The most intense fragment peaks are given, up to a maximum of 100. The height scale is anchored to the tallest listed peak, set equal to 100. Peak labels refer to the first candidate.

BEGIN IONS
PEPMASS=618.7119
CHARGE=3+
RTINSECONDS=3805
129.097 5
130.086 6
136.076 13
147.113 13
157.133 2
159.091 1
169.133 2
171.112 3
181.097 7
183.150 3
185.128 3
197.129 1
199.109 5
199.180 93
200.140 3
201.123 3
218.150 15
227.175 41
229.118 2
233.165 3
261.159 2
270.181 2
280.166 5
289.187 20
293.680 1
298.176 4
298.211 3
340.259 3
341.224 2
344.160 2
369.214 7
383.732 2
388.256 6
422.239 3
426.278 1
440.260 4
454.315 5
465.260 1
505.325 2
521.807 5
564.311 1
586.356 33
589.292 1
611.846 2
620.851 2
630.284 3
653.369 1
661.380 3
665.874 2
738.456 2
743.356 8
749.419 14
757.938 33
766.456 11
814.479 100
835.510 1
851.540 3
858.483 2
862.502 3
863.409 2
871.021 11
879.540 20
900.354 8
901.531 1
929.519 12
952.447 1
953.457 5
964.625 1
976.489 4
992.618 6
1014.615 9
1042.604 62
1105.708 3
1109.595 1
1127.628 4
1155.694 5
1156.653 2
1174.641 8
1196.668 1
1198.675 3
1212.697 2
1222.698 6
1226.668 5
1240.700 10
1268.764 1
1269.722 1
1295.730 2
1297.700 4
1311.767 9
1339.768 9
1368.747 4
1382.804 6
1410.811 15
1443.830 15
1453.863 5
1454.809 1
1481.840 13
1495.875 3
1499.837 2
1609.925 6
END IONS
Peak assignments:
130.086	y1-17
136.076	immonium Y
147.113	y1
157.133	int IA-28
171.112	int VA
181.097	int PT-18
185.128	int IA
199.109	int PT
199.180	a2
200.140	y2-18
201.123	y2-17
218.150	y2
227.175	b2
280.166	int PTV-18
289.187	y3
293.680	y6^2
298.176	int PTV
298.211	int IIA
340.259	b3
369.214	int PTVA
388.256	y4
454.315	int IALR
586.356	y6
665.874	y12^2
749.419	y7
757.938	y14^2
814.479	y15^2
862.502	y8
871.021	y16^2
964.625	a9
992.618	b9
1105.708	b10
1174.641	y11
1268.764	b11
1443.830	y13
Possible sequences:
  IIIALRPNTLYPTVAAK [secure, 99%]
Modified residues: none
Error: +0.0 ppm
Cleavages seen: 13 of 16
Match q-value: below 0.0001
Organism: Sordaria macrospora
Precursor neutral mass: 1853.114 Da

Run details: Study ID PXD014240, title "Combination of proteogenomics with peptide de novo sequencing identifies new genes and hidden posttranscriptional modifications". The sample analysed here came from Sordaria macrospora. Sample details: strain: R19027 (wild type); genotype: wild type; genome: PRJNA391581; material: mycelium; time: 7 days; medium: BMM liquid medium; method: trypsin digestion, pH 8. Proteins were digested with trypsin.